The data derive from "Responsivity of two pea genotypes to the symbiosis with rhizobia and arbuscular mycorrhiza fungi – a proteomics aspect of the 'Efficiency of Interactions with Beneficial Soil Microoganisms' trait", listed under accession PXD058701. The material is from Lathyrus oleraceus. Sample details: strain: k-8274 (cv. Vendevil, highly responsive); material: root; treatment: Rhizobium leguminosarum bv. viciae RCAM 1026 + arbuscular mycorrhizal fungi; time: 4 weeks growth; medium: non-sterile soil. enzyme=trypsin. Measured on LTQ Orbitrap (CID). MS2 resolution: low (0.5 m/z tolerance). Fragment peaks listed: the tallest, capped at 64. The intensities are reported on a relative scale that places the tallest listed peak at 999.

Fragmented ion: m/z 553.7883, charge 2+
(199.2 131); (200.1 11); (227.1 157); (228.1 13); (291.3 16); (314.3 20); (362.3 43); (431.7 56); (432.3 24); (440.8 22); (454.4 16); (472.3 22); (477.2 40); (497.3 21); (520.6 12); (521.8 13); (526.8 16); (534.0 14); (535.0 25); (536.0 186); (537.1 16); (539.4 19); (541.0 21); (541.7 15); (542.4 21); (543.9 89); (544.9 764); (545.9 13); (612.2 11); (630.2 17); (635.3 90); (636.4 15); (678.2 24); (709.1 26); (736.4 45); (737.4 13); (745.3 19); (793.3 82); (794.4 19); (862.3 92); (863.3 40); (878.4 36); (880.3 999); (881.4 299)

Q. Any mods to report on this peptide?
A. No, there is none to report.

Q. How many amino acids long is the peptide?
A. A total of 12 residues.

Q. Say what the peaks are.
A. a2 (199.2), b2 (227.1), y4 (362.3), y10-H2O 2+ (431.7), y10 2+ (440.8), b5 (472.3), y5 (477.2), y11 2+ (497.3), precursor-H2O 2+ (544.9), y7 (635.3), y7 iso1 (636.4), y8 (736.4), y8 iso1 (737.4), b8 (745.3), y9 (793.3), y9 iso1 (794.4), y10-H2O (862.3), y10 (880.3), y10 iso1 (881.4)

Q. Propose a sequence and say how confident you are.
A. LISGTSADASGK
How sure: very strong, 99%

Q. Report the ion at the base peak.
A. Ion y10 is the peak at m/z 880.3: the last 10 residues (SGTSADASGK), charge 1+.

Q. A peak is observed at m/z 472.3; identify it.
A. Ion: b5. m/z: 472.3. Corresponds to the first 5 residues (LISGT), charge 1+.

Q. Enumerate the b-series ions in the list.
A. b2, b5 and b8.